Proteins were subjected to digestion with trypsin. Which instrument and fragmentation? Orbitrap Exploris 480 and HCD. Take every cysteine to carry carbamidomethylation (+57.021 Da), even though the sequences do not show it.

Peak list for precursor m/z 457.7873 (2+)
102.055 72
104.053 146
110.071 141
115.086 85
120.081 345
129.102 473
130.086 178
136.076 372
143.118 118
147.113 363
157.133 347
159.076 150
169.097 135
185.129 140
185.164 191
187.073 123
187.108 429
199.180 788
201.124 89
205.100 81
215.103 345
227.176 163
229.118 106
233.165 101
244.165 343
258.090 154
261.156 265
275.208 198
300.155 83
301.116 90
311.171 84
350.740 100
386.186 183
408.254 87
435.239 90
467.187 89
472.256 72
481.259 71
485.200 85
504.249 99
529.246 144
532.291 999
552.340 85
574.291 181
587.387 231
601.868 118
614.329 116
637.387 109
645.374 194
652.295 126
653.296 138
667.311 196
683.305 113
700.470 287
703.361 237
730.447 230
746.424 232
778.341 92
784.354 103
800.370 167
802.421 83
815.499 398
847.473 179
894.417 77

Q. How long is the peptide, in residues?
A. Number of residues: 8.

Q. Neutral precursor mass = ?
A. In daltons, 913.560, from (m/z − 1.00728) × 2.

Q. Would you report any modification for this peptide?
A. None to report.

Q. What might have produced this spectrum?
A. VDLAQIKK (very strong, 98%)

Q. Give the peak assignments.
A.
129.102: y1-H2O
130.086: y1-NH3
147.113: y1
187.108: a2
215.103: b2
275.208: y2
300.155: DLA internal
350.740: y6²⁺
408.254: y7²⁺
587.387: y5
700.470: y6
815.499: y7

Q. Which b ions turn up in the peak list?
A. b2.

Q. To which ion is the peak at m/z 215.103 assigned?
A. You are looking at b2 at m/z 215.103, which corresponds to the first 2 residues (VD), charge 1+.